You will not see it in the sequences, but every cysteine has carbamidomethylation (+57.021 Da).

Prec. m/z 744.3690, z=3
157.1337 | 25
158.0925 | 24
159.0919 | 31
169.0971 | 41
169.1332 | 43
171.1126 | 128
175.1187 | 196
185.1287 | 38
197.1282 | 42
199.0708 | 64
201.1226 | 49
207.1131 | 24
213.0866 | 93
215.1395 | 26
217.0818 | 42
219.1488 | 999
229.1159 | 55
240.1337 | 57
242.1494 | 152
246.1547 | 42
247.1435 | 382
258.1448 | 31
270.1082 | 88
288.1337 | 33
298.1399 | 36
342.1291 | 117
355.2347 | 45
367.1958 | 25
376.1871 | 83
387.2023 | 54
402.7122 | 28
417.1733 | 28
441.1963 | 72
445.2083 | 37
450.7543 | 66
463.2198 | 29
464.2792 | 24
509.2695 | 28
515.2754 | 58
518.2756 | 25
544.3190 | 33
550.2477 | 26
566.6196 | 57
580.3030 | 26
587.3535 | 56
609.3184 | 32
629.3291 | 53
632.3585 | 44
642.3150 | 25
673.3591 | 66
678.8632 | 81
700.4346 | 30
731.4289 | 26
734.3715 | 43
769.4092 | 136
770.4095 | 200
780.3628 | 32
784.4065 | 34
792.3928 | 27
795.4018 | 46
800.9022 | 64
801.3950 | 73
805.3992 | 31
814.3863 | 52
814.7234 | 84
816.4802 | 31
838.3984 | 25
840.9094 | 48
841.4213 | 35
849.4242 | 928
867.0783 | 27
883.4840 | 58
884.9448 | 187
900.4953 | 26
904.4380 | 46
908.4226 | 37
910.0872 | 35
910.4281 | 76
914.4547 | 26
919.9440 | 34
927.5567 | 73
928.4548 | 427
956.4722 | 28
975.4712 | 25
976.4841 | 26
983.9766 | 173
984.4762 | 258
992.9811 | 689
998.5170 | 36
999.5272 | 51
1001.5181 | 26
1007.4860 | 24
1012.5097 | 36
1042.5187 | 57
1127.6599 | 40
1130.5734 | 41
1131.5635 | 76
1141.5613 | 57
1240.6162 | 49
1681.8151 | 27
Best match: FVESAPDEVVEEARENLAAR, probability 0.99
PTMs: none
Molecular formula: C95H151N27O35
Calculated mass: 2230.0866 Da
Mass error: -0.6 ppm
Bonds covered: 14 of 19
Protein: Valine--tRNA ligase (valS, Q5LP30)
Position in protein: 983-1002
Protein's organism: Ruegeria pomeroyi
Precursor neutral mass: 2230.085 Da
Order taken from the database: D7-E8, V10-E11, A13-R14, N16-A18
Annotation:
219.1488 → a2
849.4242 → y15++
992.9811 → y18++
928.4548 → y17++
247.1435 → b2
984.4762 → b18-H2O++
175.1187 → y1
884.9448 → y16++
983.9766 → y18-H2O++
342.1291 → internal PDE
213.0866 → internal PD
376.1871 → b3
678.8632 → y12++
441.1963 → internal PDEV
450.7543 → y8++
673.3591 → y6
800.9022 → y14++
199.0708 → internal ES-H2O
883.4840 → y8-NH3
515.2754 → y9++
1042.5187 → y19++
1141.5613 → y10-NH3
229.1159 → internal VE
629.3291 → y11++
1240.6162 → y11-NH3
201.1226 → internal VE-CO
840.9094 → y15-NH3++
734.3715 → y13-H2O++
217.0818 → internal ES
246.1547 → y2
169.0971 → internal AP
185.1287 → internal LA
445.2083 → b4-H2O
1012.5097 → y9-NH3
919.9440 → y17-NH3++
544.3190 → y5
463.2198 → b4
792.3928 → y14-NH3++
900.4953 → y8
157.1337 → internal LA-CO
158.0925 → y1-NH3

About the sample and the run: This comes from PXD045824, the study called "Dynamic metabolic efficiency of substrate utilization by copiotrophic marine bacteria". Species listed for the study: Alteromonas macleodii and Ruegeria pomeroyi DSS-3. For digestion, trypsin was used. The spectra were recorded on Orbitrap Fusion.